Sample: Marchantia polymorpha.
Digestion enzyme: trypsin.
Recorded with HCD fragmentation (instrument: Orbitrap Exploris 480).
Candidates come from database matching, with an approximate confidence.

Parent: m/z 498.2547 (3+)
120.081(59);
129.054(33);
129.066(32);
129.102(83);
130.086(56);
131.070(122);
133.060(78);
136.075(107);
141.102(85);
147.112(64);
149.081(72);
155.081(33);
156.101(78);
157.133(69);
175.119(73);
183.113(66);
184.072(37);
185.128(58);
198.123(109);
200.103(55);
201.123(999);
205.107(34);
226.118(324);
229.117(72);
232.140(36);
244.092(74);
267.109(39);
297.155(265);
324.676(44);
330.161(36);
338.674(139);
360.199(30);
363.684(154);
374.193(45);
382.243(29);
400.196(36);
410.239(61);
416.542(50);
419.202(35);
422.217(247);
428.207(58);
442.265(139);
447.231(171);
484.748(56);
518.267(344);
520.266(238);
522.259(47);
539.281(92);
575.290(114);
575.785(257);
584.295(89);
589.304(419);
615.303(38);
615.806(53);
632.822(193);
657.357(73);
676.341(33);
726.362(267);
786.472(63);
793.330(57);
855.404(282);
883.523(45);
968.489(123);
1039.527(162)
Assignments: 157.133 (int. AI-CO) | 175.119 (y_1) | 185.128 (int. AI) | 198.123 (int. PQ-CO) | 200.103 (int. QA) | 201.123 (a_2) | 226.118 (int. PQ) | 229.117 (b_2) | 232.140 (y_2) | 267.109 (int. EH) | 297.155 (int. PQA) | 360.199 (y_3) | 363.684 (y_7^2) | 410.239 (int. IPQA) | 419.202 (y_8-H2O^2) | 422.217 (y_12^3) | 428.207 (y_8^2) | 447.231 (y_4) | 484.748 (y_9^2) | 518.267 (y_5) | 520.266 (y_10^2) | 539.281 (int. PQAIE) | 575.290 (y_11-H2O^2) | 575.785 (y_11-NH3^2) | 584.295 (y_11^2) | 589.304 (y_6) | 632.822 (y_12^2) | 676.341 (int. PQAIEH) | 726.362 (y_7) | 855.404 (y_8) | 968.489 (y_9) | 1039.527 (y_10)
Match: DIPQAIEHAASQGR
Posterior probability: 99%
Could also be: none
Modified residues: none; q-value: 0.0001; Residues whose order the peaks leave open: D1-I2